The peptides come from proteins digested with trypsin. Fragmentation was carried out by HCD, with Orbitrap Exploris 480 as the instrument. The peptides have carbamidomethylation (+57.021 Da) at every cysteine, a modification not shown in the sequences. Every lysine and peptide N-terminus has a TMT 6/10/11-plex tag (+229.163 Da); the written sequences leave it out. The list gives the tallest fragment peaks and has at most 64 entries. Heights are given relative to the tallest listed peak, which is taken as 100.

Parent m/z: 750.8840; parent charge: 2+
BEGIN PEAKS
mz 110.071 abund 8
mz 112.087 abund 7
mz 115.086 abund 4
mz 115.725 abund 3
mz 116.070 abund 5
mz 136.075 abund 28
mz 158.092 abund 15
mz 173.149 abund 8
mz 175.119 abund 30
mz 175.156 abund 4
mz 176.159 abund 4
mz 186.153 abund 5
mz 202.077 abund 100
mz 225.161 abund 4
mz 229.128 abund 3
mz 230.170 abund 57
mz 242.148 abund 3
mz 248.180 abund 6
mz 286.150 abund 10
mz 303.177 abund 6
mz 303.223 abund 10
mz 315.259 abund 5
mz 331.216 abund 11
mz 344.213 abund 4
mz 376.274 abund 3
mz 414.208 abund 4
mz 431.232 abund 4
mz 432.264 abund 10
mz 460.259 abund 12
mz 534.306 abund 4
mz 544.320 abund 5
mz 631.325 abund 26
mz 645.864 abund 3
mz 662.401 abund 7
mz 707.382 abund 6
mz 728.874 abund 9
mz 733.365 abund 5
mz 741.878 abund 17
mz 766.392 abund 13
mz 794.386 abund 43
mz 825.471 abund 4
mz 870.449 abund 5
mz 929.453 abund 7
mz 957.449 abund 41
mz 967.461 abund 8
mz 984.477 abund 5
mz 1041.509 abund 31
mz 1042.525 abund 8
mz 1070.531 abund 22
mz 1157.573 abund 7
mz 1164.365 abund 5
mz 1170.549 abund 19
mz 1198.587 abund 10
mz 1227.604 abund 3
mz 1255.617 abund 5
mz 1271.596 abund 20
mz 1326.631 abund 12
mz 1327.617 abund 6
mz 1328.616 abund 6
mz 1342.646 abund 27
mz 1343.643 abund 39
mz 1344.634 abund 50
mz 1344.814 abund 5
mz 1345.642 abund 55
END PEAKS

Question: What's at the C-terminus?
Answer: R, arginine.

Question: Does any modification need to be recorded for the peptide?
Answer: None to report.

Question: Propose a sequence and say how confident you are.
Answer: TEGNYYLQGAR [0.99]

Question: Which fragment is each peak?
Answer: {"y(1)": 175.119, "y(3)": 303.177, "y(4)": 431.232, "y(5)": 544.320, "y(6)": 707.382, "y(7)": 870.449, "y(8)": 984.477, "y(9)": 1041.509, "y(10)": 1170.549, "b(1)": 331.216, "b(2)": 460.259, "b(4)": 631.325, "b(5)": 794.386, "b(6)": 957.449, "b(7)": 1070.531, "b(8)": 1198.587, "b(9)": 1255.617, "y(1)-NH3": 158.092, "y(2)-NH3": 229.128, "y(3)-NH3": 286.150, "y(4)-NH3": 414.208, "y(8)-NH3": 967.461, "a(1)": 303.223, "a(2)": 432.264, "a(5)": 766.392, "a(6)": 929.453, "parent-H2O 2+": 741.878, "internal-LQ": 242.148, "imm R-NH3": 112.087, "imm Y": 136.075, "whole tag": 230.170}

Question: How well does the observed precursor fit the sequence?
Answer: The deviation from the calculated m/z of 750.8858 is -2.5 ppm.

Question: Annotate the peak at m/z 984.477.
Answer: That peak, m/z 984.477, is y(8): the last 8 residues (NYYLQGAR), charge 1+.

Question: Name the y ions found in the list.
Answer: y1, y3, y4, y5, y6, y7, y8, y9 and y10.

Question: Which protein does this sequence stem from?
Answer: Ribonucleoside-diphosphate reductase subunit alpha (EU348_05175, A0A411DJS0, Chryseobacterium indologenes), residues 305 to 315; the same sequence is also encoded elsewhere (other genes: 3).